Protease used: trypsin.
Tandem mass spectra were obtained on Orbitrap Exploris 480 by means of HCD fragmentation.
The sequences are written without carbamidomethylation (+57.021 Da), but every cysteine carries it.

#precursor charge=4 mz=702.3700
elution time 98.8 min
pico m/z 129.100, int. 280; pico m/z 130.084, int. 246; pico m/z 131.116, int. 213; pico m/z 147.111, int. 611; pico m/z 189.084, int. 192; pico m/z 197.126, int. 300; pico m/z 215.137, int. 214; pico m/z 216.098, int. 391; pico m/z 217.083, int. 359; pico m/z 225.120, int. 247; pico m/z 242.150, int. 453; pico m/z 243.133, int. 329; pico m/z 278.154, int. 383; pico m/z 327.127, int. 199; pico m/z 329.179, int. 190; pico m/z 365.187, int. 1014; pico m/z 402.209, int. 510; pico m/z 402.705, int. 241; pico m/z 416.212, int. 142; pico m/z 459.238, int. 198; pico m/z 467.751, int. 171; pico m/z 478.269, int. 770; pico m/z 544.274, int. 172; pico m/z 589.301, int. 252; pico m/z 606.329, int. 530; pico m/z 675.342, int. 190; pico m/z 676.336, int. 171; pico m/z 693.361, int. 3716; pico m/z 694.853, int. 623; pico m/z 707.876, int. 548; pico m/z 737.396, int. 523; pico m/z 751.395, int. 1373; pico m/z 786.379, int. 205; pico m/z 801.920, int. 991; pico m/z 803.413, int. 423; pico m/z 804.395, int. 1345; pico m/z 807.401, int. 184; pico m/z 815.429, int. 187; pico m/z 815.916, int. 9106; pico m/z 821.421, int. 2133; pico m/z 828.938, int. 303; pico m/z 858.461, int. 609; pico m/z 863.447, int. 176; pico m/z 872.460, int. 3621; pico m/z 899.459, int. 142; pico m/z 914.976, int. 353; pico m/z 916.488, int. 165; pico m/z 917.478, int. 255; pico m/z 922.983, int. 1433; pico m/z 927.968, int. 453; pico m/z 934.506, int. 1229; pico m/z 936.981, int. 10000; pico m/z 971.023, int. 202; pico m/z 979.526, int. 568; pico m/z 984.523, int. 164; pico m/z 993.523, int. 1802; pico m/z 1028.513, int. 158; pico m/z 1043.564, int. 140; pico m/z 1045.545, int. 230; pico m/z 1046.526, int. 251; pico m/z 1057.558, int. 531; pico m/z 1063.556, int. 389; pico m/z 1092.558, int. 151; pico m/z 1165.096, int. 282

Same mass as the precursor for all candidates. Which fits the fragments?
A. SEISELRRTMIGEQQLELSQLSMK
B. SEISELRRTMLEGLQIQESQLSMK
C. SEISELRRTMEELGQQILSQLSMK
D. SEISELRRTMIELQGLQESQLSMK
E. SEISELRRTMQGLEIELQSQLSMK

E - SEISELRRTMQGLEIELQSQLSMK. Matched b and y ions stand at 12 for A, 12 for B, 10 for C, 12 for D and 18 for E.

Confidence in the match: firm
Fragment matches: 936.981 b16^2, 815.916 b14^2, 693.361 y6, 872.460 b15^2, 821.421 y7, 993.523 b17^2, 751.395 b13^2, 804.395 y7-17, 934.506 y8, 365.187 y3, 478.269 y4, 694.853 b12^2, 1057.558 b18^2, 606.329 y5, 402.209 y7-18^2, 242.150 int. LQ, 927.968 b16-18^2, 803.413 y7-18, 216.098 int. QS, 1063.556 y9, 278.154 y2, 217.083 b2, 243.133 int. EI, 1165.096 b20^2, 917.478 y8-17, 589.301 y5-17, 1046.526 y9-17, 130.084 y1-17, 402.705 y7-17^2, 1045.545 y9-18, 815.429 b7, 807.401 b14-17^2, 863.447 b15-18^2, 676.336 y6-17, 916.488 y8-18, 984.523 b17-18^2, 1092.558 b19-17^2, 416.212 int. SQLS